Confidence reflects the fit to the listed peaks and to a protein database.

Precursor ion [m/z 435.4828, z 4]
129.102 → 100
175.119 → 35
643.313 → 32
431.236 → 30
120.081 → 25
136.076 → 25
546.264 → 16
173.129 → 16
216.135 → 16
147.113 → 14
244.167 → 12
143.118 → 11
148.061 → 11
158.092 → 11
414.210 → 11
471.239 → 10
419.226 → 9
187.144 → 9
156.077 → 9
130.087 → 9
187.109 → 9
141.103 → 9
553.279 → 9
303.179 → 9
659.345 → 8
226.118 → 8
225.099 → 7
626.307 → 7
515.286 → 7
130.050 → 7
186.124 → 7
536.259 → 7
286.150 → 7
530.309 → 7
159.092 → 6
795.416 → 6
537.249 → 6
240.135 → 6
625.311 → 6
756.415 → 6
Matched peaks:
y_1-NH3: 158.092
y_1: 175.119
b_2: 216.135
y_2-NH3: 286.150
y_2: 303.179
y_3-NH3: 414.210
y_3: 431.236
y_4: 546.264
y_5-H2O: 625.311
y_5: 643.313
Ranking:
  SKIQDKEGIPPDQQR	90%
PTMs: none; Chemical formula: C73H123N23O26; Calculated mass: 1737.9010 Da; Matched intensity: 31%; Bond coverage: 6 of 14; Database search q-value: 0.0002

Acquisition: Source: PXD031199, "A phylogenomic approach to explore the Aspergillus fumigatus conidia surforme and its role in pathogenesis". Recorded for this sample: material: conidial surface peptides (trypsin shaving); medium: potato dextrose agar. The proteins underwent trypsin digestion. Spectra were acquired on Q Exactive HF.